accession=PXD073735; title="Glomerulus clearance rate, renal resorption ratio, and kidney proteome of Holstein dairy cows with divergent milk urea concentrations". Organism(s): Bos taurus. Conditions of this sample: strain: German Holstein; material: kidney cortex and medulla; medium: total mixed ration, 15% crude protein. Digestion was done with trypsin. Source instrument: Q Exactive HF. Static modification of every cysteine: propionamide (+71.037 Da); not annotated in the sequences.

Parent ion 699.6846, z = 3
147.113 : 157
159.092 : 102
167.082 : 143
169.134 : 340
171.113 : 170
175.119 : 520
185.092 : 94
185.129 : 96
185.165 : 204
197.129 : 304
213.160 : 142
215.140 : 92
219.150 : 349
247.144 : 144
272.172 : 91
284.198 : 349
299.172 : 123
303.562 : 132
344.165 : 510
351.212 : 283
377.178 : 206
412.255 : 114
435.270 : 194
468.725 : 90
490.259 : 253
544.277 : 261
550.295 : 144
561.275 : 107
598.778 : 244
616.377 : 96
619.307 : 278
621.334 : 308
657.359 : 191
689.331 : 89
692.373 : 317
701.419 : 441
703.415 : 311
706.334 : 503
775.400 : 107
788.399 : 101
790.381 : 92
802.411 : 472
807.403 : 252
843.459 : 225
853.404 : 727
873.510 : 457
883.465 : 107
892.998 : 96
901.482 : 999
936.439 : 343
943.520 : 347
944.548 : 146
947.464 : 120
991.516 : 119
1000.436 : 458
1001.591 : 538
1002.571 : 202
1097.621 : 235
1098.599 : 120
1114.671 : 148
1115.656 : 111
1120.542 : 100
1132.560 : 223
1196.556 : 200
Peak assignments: y1 +R = 175.119, y3 +SD = 377.178, y4 +L = 490.259, y5 +E = 619.307, y6 +S = 706.334, y7 +F = 853.404, y8 +M[+15.9949] = 1000.436, y10 +PV = 1196.556, y10^2 = 598.778, b7 = 802.411, b8 +V = 901.482, y8-CH4SO = 936.439, y10-CH4SO = 1132.560, b6-H2O = 621.334, b8-H2O = 883.465, internal-PVM[+15.9949] = 344.165, internal-PPSYV = 544.277, internal-PFPPSY = 689.331
Matches:
- LPFPPSYVPVM[+15.9949]FSELSDR | very strong, 99%
Calculated monoisotopic mass: 2096.0289 Da
Backbone bonds with an ion: 9 of 17
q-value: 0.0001
Source protein: UDP-glucuronosyltransferase (LOC100140261, A0A3Q1M7T0)
Organism: Bos taurus
Neutral mass: 2096.032 Da
Order taken from the database: L1-Y7, P9-V10, S16-D17